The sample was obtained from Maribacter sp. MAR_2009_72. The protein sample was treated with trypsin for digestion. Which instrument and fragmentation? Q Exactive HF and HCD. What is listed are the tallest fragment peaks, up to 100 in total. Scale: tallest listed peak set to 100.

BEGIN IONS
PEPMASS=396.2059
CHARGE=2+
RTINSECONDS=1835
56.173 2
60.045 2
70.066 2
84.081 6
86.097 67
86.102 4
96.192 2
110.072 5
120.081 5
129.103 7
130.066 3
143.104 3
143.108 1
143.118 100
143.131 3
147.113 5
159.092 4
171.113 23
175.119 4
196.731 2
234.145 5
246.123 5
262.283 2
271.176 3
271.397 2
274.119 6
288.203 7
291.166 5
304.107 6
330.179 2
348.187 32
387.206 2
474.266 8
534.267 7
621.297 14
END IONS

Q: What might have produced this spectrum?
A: GLSWGGSK (confidence 99%)

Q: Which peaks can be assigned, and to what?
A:
60.05,Imm-S
84.08,Imm-K-17
86.10,Imm-L/I
129.10,y1-18
143.12,a2
147.11,y1
159.09,Imm-W
171.11,b2
234.15,y2
246.12,int SW-28
274.12,int SW
291.17,y3
330.18,y4-18
348.19,y4
534.27,y5
621.30,y6